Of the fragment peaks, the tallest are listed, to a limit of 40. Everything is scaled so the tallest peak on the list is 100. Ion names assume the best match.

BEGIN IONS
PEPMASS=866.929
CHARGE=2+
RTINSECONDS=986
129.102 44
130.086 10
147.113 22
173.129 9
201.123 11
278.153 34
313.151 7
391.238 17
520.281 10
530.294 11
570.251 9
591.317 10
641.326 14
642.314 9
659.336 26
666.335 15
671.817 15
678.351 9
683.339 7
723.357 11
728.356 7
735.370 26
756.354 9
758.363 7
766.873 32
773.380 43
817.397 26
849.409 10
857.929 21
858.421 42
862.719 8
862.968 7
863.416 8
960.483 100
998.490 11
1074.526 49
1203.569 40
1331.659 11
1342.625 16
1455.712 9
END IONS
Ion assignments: 147.113: y1 +K; 278.153: y2 +M; 391.238: y3 +I; 520.281: y4 +E; 591.317: y5 +A; 678.351: y6 +S; 735.370: y7 +G; 960.483: y9 +PQ; 1074.526: y10 +N; 1203.569: y11 +E; 1331.659: y12 +K; 666.335: y12++; 723.357: y13++ +N; 766.873: y14++ +S; 817.397: y15++ +T; 201.123: b2 +VT; 530.294: b5 +SNK; 659.336: b6 +E; 773.380: b7 +N; 998.490: b9 +PQ; 1342.625: b13; 671.817: b13++; 1455.712: b14 +I; 728.356: b14++; 129.102: y1-H2O; 130.086: y1-NH3; 758.363: y14-NH3++; 641.326: b6-H2O; 642.314: b6-NH3; 756.354: b7-NH3; 173.129: a2; 857.929: prec-H2O++; 858.421: prec-NH3++; 570.251: PQGSAE internal
Best hit: VTSNKENPQGSAEIMK (prob. 0.99)
Modifications: none
Elemental formula: C71H121N21O27S
Monoisotopic mass: 1731.8461 Da
Matched intensity: 94%
Bonds covered: 14 of 15
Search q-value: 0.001
From protein: Peptidase M16 domain protein (Amuc_0576, B2UPD6)
Location: 440-455
Precursor neutral mass: 1731.843 Da
Order not shown by the fragments: P8-Q9

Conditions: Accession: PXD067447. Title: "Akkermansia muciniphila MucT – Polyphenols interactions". The origin of the sample is Akkermansia muciniphila ATCC BAA-835. Conditions of this sample: strain: MucT (ATCC BAA-835); material: cells; medium: basal medium; treatment: vehicle control; time: 12 h. Proteolysis was carried out with trypsin. Acquisition: HCD on Orbitrap Exploris 480.